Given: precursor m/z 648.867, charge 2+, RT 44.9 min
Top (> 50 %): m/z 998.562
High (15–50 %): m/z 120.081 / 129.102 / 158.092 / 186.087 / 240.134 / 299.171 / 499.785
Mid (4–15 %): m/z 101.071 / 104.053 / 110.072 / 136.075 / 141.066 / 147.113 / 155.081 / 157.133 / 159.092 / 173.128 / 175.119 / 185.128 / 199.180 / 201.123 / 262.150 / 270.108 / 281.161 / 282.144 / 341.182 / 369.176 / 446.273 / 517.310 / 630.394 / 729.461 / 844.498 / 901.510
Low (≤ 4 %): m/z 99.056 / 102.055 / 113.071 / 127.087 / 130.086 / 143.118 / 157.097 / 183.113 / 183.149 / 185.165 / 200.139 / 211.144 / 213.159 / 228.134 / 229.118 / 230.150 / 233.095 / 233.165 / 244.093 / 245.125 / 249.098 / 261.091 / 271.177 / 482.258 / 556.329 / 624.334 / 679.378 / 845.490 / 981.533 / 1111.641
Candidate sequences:
1. NALPGDVLAAISR (confidence 99%)
Elemental formula: C56H97N17O18; Bonds covered: 9 of 12; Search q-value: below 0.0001; Protein match: Winged helix-turn-helix domain-containing protein (A6E75_13190, A0A2T9Q5Z0); Location: 28-40; Measured neutral mass: 1295.719 Da
Ion assignments:
- 127.087: internal-PG-CO
- 155.081: internal-PG
- 157.133: internal-AL-CO
- 158.092: a2
- 173.128: internal-IS-CO
- 175.119: y1
- 183.113: internal-IS-H2O
- 183.149: internal-LP-CO
- 185.128: internal-AL
- 185.165: internal-VL-CO
- 186.087: b2
- 201.123: internal-IS
- 211.144: internal-LP
- 213.159: internal-VL
- 245.125: y2-NH3
- 262.150: y2
- 270.108: internal-PGD
- 271.177: a3
- 281.161: b3-H2O
- 282.144: b3-NH3
- 299.171: b3
- 369.176: internal-PGDV
- 446.273: y4
- 482.258: internal-PGDVL
- 499.785: y10 2+
- 517.310: y5
- 556.329: y11 2+
- 630.394: y6
- 729.461: y7
- 901.510: y9
- 981.533: y10-NH3
- 998.562: y10
- 1111.641: y11

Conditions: Material from Salmonella enterica subsp. enterica serovar Cerro was analysed. Sample conditions: strain: Cerro 87; material: cell lysate pull-down; medium: LB; treatment: PT-modified DNA probe B12 pull-down. The peptides result from digestion with trypsin. The instrument was Q Exactive.